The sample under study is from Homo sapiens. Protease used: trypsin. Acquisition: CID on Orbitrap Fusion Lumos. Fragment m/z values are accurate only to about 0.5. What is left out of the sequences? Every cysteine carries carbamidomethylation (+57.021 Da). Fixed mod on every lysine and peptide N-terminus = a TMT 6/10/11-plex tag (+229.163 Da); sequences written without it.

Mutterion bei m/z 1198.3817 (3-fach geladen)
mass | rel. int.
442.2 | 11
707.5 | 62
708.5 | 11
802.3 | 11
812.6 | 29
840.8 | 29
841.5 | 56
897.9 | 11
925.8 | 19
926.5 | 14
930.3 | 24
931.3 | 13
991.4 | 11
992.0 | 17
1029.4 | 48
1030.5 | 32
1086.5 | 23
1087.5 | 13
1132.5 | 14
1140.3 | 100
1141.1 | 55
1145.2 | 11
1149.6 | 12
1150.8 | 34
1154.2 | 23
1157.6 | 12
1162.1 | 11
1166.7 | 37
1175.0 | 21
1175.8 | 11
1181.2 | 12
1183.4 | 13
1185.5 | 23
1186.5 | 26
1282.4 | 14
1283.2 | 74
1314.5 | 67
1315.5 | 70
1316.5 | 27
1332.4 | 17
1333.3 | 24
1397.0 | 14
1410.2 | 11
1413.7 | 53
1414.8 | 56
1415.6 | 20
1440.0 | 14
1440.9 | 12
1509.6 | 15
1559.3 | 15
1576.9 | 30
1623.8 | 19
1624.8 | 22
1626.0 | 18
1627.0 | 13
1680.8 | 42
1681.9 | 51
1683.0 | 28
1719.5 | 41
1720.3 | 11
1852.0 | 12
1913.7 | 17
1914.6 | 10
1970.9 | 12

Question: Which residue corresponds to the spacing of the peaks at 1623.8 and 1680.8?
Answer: It works out to 57.0, which fits glycine (G) (residue mass 57.0).

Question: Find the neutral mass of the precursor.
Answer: Computed: 3592.123 Da. Method: (m/z − 1.00728) × 3.

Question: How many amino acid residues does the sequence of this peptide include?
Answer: 28 residues long.

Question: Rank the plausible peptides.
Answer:
- IVSWSQVGVEPSIMGIGPIPAIKQAVTK [high, 99%]

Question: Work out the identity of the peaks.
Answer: 442.2 b2; 707.5 y9^2; 802.3 b5; 812.6 y11^2; 840.8 y12^2; 925.8 y14^2; 930.3 b6; 931.3 b6 M+1; 992.0 y15^2; 1029.4 b7; 1030.5 b7 M+1; 1086.5 b8; 1087.5 b8 M+1; 1132.5 y6; 1140.3 y18^2; 1175.0 b21^2; 1185.5 b9; 1283.2 y21^2; 1314.5 b10; 1315.5 b10 M+1; 1332.4 y22^2; 1410.2 b23^2; 1413.7 y9; 1414.8 y9 M+1; 1440.0 y24^2; 1509.6 b25^2; 1559.3 b26^2; 1623.8 y11; 1624.8 y11 M+1; 1680.8 y12; 1681.9 y12 M+1

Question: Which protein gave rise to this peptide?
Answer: Acetyl-CoA acetyltransferase, cytosolic (ACAT2, Q9BWD1), residues 280 to 307.

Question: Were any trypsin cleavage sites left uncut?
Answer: Number missed: 1, directly after K23.